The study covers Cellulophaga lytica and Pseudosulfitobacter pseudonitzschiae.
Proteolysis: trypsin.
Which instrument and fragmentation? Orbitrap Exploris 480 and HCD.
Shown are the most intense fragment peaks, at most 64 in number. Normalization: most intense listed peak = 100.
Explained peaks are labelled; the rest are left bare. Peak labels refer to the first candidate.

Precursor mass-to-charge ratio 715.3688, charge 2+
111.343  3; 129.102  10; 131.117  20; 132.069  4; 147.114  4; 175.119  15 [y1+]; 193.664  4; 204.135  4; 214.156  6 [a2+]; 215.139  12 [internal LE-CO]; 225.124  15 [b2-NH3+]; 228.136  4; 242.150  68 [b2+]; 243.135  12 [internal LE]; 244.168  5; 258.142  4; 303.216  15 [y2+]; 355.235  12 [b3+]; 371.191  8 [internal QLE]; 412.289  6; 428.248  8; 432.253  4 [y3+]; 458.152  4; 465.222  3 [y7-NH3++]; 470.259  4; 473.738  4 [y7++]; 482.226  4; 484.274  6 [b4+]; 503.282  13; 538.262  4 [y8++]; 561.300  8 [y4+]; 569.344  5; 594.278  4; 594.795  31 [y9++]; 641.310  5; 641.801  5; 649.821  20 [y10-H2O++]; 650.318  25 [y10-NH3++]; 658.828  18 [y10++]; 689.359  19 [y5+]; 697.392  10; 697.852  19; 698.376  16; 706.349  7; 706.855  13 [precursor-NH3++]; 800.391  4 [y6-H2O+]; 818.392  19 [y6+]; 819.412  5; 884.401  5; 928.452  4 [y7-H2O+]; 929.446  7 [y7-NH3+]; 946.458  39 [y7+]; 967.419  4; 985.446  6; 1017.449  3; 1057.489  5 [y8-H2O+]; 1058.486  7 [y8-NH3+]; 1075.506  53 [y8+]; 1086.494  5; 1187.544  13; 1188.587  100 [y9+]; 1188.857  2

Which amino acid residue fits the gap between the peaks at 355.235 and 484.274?
Taking the difference yields 129.039, in agreement with glutamate (E), residue mass 129.043.

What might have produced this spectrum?
LQLEQEQEEKR (prob. 0.99)

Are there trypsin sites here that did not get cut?
1 (after K10).